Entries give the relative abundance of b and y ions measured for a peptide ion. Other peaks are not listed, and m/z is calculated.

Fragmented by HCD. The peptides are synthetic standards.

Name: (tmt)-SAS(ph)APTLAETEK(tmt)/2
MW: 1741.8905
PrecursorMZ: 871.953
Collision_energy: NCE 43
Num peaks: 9
317.202 100 b1
376.276 78 y1
388.239 57 b2
505.318 19 y2
606.366 26 y3
735.409 13 y4
806.446 12 y5
919.530 9 y6
1117.630 9 y8

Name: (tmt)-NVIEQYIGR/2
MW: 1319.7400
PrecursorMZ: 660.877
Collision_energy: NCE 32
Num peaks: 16
175.119 53 y1
232.140 18 y2
344.213 76 b1
345.224 17 y3
443.282 76 b2
508.288 13 y4
556.366 60 b3
636.346 65 y5
685.408 85 b4
765.389 32 y6
813.467 100 b5
878.473 59 y7
976.530 63 b6
977.541 76 y8
1089.614 18 b7
1146.636 23 b8

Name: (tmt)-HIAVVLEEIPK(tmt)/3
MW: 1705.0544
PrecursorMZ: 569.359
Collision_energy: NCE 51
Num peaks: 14
184.118 2 b1++
237.168 6 y2++
240.660 12 b2++
276.179 30 b3++
325.713 12 b4++
367.229 82 b1
376.276 40 y1
473.328 80 y2
480.313 51 b2
551.350 100 b3
586.413 2 y3
650.419 60 b4
749.487 18 b5
862.571 2 b6

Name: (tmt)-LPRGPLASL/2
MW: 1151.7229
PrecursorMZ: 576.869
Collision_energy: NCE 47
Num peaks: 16
132.102 24 y1
219.134 29 y2
327.218 5 b4++
343.254 100 b1
375.745 6 b5++
432.287 11 b6++
440.307 5 b2
467.805 5 b7++
500.308 6 y5
511.321 6 b8++
557.329 6 y6
596.408 5 b3
713.430 3 y7
750.482 5 b5
810.483 32 y8
863.566 3 b6

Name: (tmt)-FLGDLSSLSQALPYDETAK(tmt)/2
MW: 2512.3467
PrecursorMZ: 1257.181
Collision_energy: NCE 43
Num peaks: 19
376.276 40 y1
377.239 55 b1
447.313 18 y2
490.323 20 b2
547.344 21 b3
548.361 21 y3
662.371 100 b4
677.403 20 y4
775.455 21 b5
792.430 10 y5
862.487 28 b6
949.519 27 b7
1052.546 37 y7
1062.603 10 b8
1149.635 12 b9
1165.630 6 y8
1236.667 6 y9
1277.694 9 b10
1348.731 8 b11

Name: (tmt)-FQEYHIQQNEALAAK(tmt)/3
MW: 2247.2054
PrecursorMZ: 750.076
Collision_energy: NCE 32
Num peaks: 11
376.276 100 y1
447.313 33 y2
467.735 100 b5++
518.350 67 y3
588.306 33 b7++
631.434 33 y4
702.471 33 y5
773.878 33 b10++
797.403 33 b4
934.462 33 b5
1047.546 100 b6